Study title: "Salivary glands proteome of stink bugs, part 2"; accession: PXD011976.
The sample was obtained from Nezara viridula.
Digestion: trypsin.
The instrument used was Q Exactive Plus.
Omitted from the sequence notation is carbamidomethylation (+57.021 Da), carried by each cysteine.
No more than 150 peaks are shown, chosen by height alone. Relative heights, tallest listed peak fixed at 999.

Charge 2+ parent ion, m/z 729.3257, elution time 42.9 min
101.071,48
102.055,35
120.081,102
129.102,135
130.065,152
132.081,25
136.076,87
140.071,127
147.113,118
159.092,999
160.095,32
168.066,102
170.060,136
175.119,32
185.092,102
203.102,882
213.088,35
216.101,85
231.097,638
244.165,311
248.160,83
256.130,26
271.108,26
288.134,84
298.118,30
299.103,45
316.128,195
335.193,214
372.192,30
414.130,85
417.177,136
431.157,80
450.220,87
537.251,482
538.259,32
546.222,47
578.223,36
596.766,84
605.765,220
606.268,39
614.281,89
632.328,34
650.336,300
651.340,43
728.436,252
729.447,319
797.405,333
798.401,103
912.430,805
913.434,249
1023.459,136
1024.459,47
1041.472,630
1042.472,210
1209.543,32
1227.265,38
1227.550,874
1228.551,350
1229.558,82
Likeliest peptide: TEWEDFLSDSTK [99%]
Modifications: none | Chemical formula: C64H92N14O25 | Calculated mass: 1456.6358 Da | Matched intensity: 81% | Taxon: Nezara viridula
Peak identities:
102.055 → E immonium
120.081 → F immonium
129.102 → y1-H2O
147.113 → y1
159.092 → W immonium
160.095 → W immonium iso1
203.102 → a2
213.088 → b2-H2O
231.097 → b2
248.160 → y2
288.134 → internal EW-CO
298.118 → internal EW-H2O
316.128 → internal EW
335.193 → y3
417.177 → b3
431.157 → internal WED
450.220 → y4
537.251 → y5
538.259 → y5 iso1
546.222 → b4
578.223 → internal WEDF
605.765 → y10-NH3++
606.268 → y10-NH3++ iso1
614.281 → y10++
632.328 → y6-H2O
650.336 → y6
651.340 → y6 iso1
797.405 → y7
798.401 → y7 iso1
912.430 → y8
913.434 → y8 iso1
1023.459 → y9-H2O
1024.459 → y9-H2O iso1
1041.472 → y9
1042.472 → y9 iso1
1209.543 → y10-H2O
1227.550 → y10
1228.551 → y10 iso1
1229.558 → y10 iso2